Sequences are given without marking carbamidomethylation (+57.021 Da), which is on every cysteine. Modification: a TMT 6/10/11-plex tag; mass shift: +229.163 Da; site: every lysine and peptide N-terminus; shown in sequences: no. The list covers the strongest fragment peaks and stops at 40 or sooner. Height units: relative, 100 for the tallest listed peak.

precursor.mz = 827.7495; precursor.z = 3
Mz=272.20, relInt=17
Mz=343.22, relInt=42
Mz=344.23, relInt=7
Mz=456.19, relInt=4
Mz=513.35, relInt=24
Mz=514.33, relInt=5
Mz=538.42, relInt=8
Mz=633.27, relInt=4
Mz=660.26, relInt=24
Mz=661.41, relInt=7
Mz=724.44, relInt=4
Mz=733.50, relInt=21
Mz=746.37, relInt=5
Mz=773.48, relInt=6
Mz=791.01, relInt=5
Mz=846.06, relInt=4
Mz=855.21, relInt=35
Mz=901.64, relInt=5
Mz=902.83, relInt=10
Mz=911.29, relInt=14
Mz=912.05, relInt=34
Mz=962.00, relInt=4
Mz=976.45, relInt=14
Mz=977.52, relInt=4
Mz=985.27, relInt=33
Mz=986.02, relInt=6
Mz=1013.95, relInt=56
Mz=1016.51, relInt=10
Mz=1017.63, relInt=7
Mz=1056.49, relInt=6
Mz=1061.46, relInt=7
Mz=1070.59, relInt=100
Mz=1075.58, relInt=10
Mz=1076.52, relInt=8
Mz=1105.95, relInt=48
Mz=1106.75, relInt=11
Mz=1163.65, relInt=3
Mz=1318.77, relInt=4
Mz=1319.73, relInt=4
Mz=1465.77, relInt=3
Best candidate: QSGMLDDVDQFDAGLFGIAPR [0.99]
Modified residues: only the fixed ones
Elemental formula: C106[13C]4H170N27[15N]O35S
Calculated monoisotopic mass: 2480.2209 Da
Cleavages seen: 13 of 20
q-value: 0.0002
Observed mass: 2480.227 Da
Order not fixed by the main ion series: Q1-M4, D9-Q10, A13-G14, P20-R21
Peak identities:
272.20 → y2 +PR
343.22 → y3 +A
456.19 → y4 +I
513.35 → y5 +G
773.48 → y7 +LF
901.64 → y9 +AG
1016.51 → y10 +D
1163.65 → y11 +F
633.27 → b4
746.37 → b5 +L
976.45 → b7 +DD
1075.58 → b8 +V
538.42 → b8 2+
1318.77 → b10 +DQ
1465.77 → b11 +F
733.50 → b11 2+
791.01 → b12 2+ +D
855.21 → b14 2+ +AG
911.29 → b15 2+ +L
985.27 → b16 2+ +F
1013.95 → b17 2+ +G
1105.95 → b19 2+ +IA
724.44 → b11-H2O 2+
846.06 → b14-H2O 2+
660.26 → y6 or b10 2+
902.83 → b15-H2O 2+ or b15-NH3 2+
514.33 → y5 iso1
977.52 → b7 iso1
1017.63 → y10 iso1
1076.52 → b8 iso1
1319.73 → b10 iso1

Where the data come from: Source species: Paratrimastix pyriformis. Experimental condition: material: cells; tmt channels: differential centrifugation subcellular fractions (LOPIT). Proteolysis was carried out with trypsin. Fragmentation was carried out by CID, with Orbitrap Fusion as the instrument. Fragments were measured at unit resolution, so match them within 0.5 m/z.